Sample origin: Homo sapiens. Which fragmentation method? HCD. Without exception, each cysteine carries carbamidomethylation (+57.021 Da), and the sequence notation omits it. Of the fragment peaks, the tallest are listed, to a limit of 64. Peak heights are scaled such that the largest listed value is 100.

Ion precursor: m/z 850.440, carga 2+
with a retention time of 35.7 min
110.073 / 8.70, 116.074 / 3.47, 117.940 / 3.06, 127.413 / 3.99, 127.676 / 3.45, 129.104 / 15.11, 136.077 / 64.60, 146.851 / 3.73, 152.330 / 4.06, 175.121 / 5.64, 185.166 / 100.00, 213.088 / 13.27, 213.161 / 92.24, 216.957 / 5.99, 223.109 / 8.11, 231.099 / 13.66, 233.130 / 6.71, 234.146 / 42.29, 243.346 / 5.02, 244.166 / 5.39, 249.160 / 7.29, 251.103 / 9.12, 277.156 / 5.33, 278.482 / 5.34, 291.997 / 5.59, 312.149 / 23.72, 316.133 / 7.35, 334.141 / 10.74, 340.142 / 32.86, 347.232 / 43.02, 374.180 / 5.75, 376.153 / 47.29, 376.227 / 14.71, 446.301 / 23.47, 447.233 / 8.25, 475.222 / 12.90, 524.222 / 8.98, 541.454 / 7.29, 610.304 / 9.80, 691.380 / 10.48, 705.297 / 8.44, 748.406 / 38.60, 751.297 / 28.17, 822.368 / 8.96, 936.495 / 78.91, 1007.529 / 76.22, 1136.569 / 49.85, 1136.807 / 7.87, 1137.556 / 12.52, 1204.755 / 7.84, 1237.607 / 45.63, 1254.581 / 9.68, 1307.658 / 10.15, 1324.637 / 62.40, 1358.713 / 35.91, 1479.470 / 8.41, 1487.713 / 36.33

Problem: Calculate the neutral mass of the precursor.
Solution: Multiplying (m/z − 1.00728) by 2 gives a neutral mass of 1698.865 Da.

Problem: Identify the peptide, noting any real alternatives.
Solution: VIYSTEASTGNMVISK [99%]

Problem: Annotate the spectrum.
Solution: 129.10 [y(1)-H2O], 136.08 [imm(Y)], 185.17 [a(2)], 213.09 [internal TE-H2O], 213.16 [b(2)], 223.11 [internal YS-CO], 231.10 [internal TE], 234.15 [y(2)], 249.16 [internal IY-CO], 251.10 [internal YS], 277.16 [internal IY], 347.23 [y(3)], 376.23 [b(3)], 446.30 [y(4)], 610.30 [y(12)-H2O 2+], 691.38 [y(6)], 748.41 [y(7)], 936.50 [y(9)], 1007.53 [y(10)], 1136.57 [y(11)], 1237.61 [y(12)], 1254.58 [b(12)], 1324.64 [y(13)], 1487.71 [y(14)]

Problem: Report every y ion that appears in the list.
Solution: y2, y3, y4, y6, y7, y9, y10, y11, y12, y13 and y14.

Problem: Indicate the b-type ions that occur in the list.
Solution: b2, b3 and b12.

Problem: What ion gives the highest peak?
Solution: Peak at m/z 185.166, assigned a(2): the first 2 residues (VI), charge 1+, minus CO.

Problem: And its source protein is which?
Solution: Olfactomedin-4 (OLFM4, Q6UX06), residues 394 to 409.